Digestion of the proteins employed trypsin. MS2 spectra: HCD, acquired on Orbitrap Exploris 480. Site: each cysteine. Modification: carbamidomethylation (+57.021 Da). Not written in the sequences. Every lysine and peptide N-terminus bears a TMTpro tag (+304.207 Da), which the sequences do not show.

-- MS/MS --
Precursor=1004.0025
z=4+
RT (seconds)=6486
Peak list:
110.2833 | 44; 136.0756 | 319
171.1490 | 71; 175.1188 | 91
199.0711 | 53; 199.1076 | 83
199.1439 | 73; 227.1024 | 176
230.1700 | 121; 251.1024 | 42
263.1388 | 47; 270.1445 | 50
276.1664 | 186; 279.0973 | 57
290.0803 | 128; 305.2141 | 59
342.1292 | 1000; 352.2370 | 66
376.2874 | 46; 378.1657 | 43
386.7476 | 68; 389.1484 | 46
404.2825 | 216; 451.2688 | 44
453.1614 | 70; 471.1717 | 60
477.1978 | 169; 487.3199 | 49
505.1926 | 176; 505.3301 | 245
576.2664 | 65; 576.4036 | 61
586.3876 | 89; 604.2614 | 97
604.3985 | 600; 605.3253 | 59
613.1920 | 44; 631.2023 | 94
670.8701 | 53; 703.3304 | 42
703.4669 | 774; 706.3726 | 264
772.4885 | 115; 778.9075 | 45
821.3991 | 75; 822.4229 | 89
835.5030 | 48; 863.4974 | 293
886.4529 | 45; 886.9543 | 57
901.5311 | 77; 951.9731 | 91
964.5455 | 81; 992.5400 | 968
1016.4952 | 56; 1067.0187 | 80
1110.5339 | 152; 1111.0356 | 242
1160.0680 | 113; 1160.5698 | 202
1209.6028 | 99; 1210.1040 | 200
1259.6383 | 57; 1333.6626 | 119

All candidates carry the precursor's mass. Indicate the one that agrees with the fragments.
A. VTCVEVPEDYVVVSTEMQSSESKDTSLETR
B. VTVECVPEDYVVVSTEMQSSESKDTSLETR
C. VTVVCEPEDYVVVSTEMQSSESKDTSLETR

Option: C; peptide: VTVVCEPEDYVVVSTEMQSSESKDTSLETR. b and y ion matches: 19 for A, 20 for B and 22 for C.

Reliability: very high, 99%
Marked peaks: imm(Y) = 136.0756, int VV-CO = 171.1490, y1 = 175.1188, int EP-CO = 199.1076, int VV = 199.1439, int EP = 227.1024, int DY-CO = 251.1024, int YV = 263.1388, y2 = 276.1664, int DY = 279.0973, int CE = 290.0803, whole tag = 305.2141, int PED = 342.1292, a1 = 376.2874, int DYV = 378.1657, int VCE = 389.1484, b1 = 404.2825, int EPED = 471.1717, b2-H2O = 487.3199, int PEDY = 505.1926, b2 = 505.3301, a3 = 576.4036, b3-H2O = 586.3876, int PEDYV = 604.2614, b3 = 604.3985, y5 = 605.3253, y9²⁺ = 670.8701, int PEDYVV = 703.3304, b4 = 703.4669, y6 = 706.3726, y11²⁺ = 778.9075, y7 = 821.3991, y12²⁺ = 822.4229, a5 = 835.5030, b5 = 863.4974, y13²⁺ = 886.4529, y13²⁺+i = 886.9543, y14²⁺ = 951.9731, a6 = 964.5455, b6 = 992.5400, y15²⁺ = 1016.4952, y16²⁺ = 1067.0187, y17²⁺ = 1110.5339, y17²⁺+i = 1111.0356, y18²⁺ = 1160.0680, y18²⁺+i = 1160.5698, y19²⁺ = 1209.6028, y19²⁺+i = 1210.1040, b9 = 1333.6626